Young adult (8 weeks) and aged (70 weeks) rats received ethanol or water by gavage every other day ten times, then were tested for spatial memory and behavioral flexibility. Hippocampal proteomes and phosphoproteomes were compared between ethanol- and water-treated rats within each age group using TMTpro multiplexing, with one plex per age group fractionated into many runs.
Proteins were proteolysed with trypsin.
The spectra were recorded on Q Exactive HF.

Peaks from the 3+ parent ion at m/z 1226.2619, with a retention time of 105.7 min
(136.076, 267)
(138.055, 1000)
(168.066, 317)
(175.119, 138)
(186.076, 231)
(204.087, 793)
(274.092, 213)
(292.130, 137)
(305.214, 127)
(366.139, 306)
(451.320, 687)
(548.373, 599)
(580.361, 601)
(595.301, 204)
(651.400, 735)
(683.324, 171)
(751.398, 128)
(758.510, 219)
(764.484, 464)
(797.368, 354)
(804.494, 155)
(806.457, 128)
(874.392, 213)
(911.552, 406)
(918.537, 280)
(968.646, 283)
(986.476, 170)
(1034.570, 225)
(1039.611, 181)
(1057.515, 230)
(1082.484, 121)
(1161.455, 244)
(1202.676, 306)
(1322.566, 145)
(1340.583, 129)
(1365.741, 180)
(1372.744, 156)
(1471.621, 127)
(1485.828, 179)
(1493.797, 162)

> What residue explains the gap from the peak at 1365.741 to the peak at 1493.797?
Observed 128.056, residue mass 128.059, matched to glutamine (Q).

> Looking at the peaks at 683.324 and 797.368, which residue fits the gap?
Observed 114.044, residue mass 114.043, matched to asparagine (N).

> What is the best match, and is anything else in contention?
* LPDEVENPGMNSGMLEEDLIQYYQFLAEK[TMTpro] [99%]

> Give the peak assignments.
451.320 → y1
580.361 → y2
651.400 → y3
764.484 → y4
911.552 → y5
1039.611 → y6
1202.676 → y7
1365.741 → y8
1493.797 → y9
683.324 → b6
797.368 → b7
1082.484 → b10
1340.583 → b13
1471.621 → b14
1322.566 → b13-H2O
292.130 → QY internal
136.076 → immonium Y
305.214 → cleaved tag